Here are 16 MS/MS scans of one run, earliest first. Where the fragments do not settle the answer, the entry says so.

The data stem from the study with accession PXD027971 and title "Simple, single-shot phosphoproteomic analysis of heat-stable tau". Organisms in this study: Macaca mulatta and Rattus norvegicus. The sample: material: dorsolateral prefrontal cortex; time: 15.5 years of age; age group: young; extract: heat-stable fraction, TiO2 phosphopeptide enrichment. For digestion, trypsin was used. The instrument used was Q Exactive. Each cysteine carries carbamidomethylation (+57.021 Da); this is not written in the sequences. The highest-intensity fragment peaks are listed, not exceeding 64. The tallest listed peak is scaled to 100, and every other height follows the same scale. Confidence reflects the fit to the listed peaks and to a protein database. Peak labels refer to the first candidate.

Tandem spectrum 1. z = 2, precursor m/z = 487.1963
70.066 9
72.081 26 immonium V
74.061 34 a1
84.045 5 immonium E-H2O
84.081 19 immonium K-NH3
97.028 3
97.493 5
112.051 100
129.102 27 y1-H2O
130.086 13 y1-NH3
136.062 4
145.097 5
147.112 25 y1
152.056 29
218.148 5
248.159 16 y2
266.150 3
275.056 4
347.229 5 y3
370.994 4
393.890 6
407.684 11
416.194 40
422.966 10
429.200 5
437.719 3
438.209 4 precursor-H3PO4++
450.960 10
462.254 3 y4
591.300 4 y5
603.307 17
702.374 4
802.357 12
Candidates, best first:
* TS(+79.97)NEDVTK (prob. 65%)
* T(+79.97)SNEDVTK (prob. 35%)
The peaks do not settle the modification site.

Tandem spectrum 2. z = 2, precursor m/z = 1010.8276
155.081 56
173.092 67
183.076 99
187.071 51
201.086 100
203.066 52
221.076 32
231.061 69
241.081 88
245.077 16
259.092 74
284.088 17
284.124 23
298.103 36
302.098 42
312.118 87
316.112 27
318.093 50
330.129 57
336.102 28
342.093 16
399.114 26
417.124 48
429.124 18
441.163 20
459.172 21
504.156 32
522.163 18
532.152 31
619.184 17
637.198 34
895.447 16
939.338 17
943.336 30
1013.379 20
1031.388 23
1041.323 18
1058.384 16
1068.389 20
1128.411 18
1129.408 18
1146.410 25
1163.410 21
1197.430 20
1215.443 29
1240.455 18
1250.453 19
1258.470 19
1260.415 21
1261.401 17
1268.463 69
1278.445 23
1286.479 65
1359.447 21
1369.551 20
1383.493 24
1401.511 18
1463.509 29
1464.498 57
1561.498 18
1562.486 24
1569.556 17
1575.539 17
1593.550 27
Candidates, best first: no confident match

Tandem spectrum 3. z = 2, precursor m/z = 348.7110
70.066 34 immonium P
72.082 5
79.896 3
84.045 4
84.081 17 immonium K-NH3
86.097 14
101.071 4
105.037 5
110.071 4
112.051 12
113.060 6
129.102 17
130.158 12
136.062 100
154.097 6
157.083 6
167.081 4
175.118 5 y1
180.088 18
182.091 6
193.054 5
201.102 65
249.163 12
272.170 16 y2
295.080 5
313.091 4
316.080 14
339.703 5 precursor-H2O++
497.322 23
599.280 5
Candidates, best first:
* KAAPGPR (prob. 30%)
* something else (prob. 70%)

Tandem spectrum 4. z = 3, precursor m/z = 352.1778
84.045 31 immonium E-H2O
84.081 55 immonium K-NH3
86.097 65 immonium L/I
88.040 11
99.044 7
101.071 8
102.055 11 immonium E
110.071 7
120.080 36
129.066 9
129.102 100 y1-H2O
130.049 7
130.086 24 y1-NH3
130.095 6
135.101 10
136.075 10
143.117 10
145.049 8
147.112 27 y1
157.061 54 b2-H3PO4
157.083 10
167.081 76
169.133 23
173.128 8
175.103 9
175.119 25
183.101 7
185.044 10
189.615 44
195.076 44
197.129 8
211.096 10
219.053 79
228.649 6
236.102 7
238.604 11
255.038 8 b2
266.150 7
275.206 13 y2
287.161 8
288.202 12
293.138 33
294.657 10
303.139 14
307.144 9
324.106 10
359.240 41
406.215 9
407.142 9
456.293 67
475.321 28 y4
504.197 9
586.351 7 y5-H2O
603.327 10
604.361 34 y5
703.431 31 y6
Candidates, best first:
* SS(+79.97)PVESLKK (prob. 60%)
* S(+79.97)SPVESLKK (prob. 35%)
The peaks do not settle the modification site.

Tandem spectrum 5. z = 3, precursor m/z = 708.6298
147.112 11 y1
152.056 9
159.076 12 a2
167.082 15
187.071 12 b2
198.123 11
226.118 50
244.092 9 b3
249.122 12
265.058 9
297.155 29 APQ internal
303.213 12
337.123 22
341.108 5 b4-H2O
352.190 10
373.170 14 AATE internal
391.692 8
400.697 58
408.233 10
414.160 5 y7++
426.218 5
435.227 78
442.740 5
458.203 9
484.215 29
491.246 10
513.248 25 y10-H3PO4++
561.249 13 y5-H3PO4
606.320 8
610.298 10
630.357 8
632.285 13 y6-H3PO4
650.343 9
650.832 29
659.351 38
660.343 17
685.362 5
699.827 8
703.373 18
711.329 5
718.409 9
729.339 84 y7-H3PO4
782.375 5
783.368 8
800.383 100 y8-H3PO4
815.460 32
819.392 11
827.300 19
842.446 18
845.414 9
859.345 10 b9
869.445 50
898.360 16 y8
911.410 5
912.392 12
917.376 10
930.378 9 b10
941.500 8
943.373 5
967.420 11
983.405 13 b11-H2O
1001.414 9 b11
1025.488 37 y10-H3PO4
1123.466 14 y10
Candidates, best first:
* GEGDAATEQAAPQAPASS(+79.97)EEK (prob. 60%)
* GEGDAATEQAAPQAPAS(+79.97)SEEK (prob. 35%)
The peaks do not settle the modification site.

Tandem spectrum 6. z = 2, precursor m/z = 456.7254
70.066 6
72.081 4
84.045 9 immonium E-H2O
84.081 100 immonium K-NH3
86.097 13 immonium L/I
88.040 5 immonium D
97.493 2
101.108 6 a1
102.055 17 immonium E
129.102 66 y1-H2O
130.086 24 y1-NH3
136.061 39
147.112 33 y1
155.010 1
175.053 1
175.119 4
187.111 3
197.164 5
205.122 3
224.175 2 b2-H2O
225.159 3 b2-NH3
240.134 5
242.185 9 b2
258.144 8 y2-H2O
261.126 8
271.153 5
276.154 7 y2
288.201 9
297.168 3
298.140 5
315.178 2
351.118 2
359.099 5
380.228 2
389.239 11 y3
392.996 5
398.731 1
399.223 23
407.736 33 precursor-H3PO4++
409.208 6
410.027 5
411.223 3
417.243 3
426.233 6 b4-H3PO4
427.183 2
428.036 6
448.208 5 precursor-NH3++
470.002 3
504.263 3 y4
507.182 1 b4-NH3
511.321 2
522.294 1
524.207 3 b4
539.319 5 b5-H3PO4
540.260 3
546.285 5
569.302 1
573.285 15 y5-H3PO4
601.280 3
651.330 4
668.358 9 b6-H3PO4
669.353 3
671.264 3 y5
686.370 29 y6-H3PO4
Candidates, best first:
* KLS(+79.97)DLEK (prob. 98%)

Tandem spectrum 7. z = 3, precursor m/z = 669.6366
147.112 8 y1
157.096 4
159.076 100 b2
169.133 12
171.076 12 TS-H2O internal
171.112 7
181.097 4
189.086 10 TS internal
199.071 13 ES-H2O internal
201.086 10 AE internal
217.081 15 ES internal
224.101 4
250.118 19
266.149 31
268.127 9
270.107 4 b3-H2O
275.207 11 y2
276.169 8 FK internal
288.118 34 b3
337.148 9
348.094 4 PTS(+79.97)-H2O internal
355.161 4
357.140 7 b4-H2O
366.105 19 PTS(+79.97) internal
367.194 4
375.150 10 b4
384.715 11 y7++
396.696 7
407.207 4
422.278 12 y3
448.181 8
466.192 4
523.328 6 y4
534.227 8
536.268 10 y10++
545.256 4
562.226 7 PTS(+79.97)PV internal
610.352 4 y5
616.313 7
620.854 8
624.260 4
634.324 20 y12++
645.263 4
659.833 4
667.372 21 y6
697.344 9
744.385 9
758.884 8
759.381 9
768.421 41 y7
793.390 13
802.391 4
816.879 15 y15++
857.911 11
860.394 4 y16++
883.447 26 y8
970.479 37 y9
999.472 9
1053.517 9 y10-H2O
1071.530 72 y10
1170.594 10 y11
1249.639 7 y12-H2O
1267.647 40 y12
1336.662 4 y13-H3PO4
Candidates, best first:
* SAESPTS(+79.97)PVTSDTGSTFKK (prob. 95%)

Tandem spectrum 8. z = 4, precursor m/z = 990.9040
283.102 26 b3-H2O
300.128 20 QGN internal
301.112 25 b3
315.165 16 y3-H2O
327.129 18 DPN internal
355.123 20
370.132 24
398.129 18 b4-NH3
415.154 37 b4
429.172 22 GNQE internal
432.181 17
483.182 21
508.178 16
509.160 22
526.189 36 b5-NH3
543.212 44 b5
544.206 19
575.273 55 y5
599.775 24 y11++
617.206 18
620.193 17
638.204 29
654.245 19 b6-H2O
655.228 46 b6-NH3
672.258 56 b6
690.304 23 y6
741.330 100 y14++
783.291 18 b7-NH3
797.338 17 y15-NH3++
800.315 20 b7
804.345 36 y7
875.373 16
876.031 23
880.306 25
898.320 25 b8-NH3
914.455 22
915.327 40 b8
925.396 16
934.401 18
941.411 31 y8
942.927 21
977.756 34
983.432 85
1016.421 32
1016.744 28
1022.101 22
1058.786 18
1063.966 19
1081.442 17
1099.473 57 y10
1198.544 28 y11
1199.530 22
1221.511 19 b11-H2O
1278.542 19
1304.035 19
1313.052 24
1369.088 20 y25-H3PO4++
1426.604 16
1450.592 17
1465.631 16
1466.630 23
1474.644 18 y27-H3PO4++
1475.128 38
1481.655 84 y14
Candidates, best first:
* DQGNQEQDPNIS(+79.97)NGEEEEEKEPGEVGTHNDNQEGK (prob. 90%)

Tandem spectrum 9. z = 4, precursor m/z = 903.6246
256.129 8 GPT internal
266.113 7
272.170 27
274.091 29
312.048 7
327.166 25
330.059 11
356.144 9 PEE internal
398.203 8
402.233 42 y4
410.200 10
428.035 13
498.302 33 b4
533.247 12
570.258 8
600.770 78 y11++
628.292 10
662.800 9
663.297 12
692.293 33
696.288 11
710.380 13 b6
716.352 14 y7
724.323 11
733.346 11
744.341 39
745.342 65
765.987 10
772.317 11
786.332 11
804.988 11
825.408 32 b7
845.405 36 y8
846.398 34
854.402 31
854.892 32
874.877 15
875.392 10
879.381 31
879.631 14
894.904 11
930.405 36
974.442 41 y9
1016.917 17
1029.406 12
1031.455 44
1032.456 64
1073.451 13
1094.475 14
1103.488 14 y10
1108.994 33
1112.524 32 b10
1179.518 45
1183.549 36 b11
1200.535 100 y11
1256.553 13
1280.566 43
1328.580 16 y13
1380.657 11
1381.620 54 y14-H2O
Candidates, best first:
* LLRDPDDASEAHGS(+79.97)S(+79.97)SREEAGAPEEEDAQGPTK (prob. 30%)
* LLRDPDDASEAHGS(+79.97)SS(+79.97)REEAGAPEEEDAQGPTK (prob. 30%)
* LLRDPDDASEAHGSS(+79.97)S(+79.97)REEAGAPEEEDAQGPTK (prob. 25%)
The peaks do not settle the modification site.

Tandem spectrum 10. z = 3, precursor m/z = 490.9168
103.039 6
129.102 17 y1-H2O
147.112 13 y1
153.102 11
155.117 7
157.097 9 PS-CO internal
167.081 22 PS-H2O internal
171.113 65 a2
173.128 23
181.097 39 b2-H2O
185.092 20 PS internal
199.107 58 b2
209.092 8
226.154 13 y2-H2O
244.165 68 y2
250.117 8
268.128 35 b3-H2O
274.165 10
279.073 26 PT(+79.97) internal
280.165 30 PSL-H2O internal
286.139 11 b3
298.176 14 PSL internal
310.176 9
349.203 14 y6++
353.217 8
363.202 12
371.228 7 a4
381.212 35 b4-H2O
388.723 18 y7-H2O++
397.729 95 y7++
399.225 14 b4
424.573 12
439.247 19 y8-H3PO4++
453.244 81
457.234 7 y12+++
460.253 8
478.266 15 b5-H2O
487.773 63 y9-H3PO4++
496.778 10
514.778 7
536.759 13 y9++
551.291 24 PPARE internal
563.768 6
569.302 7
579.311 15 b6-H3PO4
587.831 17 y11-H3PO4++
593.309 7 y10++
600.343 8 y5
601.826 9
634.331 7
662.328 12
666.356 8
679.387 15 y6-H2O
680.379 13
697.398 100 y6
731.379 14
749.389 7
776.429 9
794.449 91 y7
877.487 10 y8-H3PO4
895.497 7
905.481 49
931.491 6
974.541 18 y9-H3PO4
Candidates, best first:
* TPSLPT(+79.97)PPAREPK (prob. 98%)

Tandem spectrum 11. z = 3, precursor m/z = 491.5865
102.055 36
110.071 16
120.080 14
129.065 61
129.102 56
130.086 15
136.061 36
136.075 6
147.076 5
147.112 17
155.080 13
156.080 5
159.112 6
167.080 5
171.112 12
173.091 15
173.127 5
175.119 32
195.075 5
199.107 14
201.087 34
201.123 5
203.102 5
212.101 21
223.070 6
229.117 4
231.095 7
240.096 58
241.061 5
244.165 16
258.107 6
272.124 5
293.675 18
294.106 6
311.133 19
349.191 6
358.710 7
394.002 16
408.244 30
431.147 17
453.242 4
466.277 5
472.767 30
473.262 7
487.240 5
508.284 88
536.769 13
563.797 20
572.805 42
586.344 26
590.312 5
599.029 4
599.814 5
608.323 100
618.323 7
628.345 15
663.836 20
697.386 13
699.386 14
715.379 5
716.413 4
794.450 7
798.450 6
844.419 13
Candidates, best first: no reliable match

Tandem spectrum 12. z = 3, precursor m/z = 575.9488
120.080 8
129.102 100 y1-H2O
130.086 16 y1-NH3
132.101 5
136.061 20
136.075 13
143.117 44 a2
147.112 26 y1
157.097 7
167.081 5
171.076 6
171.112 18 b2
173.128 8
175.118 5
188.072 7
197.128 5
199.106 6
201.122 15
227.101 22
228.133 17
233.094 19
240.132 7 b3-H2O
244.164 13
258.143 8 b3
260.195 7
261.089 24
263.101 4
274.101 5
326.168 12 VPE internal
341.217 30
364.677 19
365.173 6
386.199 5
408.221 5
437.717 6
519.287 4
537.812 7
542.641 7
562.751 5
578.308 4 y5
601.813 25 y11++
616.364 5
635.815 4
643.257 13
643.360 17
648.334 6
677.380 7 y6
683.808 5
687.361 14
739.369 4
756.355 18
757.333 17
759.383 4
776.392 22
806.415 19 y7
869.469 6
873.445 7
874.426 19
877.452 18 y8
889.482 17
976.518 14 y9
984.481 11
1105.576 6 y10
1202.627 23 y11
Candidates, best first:
* GLSS(+79.97)VPEVAEVESSKK (prob. 75%)
* GLS(+79.97)SVPEVAEVESSKK (prob. 25%)
The peaks do not settle the modification site.

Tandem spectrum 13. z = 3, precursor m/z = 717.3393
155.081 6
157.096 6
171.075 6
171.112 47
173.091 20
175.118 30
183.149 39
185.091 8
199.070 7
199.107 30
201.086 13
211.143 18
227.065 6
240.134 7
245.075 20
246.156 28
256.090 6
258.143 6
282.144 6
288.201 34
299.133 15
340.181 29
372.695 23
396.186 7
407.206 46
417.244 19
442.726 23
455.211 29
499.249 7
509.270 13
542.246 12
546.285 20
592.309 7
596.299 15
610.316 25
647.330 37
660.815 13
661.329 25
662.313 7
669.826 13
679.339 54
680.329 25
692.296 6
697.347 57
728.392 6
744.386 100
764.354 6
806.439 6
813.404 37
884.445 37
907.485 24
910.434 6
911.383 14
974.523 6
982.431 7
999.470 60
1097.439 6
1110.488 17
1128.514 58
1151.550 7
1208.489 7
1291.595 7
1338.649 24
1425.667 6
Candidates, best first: no reliable match

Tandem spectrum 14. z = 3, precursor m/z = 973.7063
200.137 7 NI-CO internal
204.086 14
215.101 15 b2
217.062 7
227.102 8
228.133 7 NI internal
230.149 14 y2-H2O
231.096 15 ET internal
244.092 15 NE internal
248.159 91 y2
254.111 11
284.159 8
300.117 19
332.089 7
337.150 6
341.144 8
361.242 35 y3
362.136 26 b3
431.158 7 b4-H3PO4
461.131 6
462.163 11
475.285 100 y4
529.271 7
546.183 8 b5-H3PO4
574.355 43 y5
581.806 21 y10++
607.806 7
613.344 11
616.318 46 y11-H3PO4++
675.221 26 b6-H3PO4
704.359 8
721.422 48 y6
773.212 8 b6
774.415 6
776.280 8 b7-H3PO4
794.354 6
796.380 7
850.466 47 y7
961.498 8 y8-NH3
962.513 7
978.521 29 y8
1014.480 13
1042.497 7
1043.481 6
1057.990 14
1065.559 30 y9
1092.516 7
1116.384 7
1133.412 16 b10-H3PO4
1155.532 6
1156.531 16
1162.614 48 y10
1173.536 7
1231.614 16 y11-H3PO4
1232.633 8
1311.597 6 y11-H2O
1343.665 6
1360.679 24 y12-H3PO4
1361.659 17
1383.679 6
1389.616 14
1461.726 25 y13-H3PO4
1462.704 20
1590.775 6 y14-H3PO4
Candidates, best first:
* DVM(+15.99)S(+79.97)DETNNEETES(+79.97)PSQEFVNITK (prob. 80%)
* DVM(+15.99)SDET(+79.97)NNEETES(+79.97)PSQEFVNITK (prob. 15%)
The peaks do not settle the modification site.

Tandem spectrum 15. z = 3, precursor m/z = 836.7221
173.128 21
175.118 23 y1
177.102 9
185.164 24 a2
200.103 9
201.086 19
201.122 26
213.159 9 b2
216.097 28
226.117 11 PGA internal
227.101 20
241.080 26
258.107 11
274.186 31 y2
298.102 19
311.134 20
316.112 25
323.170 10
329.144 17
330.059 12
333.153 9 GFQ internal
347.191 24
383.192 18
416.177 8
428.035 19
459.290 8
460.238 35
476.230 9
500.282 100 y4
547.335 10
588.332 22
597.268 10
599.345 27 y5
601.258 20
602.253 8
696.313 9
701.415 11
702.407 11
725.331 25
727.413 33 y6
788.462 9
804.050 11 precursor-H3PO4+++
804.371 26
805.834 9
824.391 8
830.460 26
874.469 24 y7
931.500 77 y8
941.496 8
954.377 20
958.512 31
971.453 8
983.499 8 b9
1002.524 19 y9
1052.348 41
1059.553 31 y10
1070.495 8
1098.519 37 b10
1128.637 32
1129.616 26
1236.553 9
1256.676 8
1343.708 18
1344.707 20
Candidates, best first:
* VITTHTSGWDSS(+79.97)PGAGFQVPEVR (prob. 85%)
* VITTHTSGWDS(+79.97)SPGAGFQVPEVR (prob. 10%)
The peaks do not settle the modification site.

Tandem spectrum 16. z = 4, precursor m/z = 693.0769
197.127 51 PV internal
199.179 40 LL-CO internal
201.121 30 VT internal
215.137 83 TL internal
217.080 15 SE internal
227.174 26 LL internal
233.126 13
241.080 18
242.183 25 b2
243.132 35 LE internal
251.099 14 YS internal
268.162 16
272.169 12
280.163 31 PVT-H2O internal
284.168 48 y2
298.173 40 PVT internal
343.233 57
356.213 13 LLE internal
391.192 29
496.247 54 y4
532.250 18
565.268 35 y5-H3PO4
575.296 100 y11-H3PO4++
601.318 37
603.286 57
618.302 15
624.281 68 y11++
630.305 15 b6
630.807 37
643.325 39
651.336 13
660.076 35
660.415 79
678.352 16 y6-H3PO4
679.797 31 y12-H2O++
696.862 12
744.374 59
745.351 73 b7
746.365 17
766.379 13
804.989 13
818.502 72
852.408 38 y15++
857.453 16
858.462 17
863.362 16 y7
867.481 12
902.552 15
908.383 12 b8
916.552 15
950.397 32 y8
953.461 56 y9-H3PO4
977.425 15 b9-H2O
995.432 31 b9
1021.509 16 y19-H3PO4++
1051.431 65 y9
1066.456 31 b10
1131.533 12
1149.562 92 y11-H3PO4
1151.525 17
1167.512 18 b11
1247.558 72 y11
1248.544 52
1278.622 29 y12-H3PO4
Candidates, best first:
* LKSEGDDYSATLLEPVTSSLS(+79.97)PDHK (prob. 98%)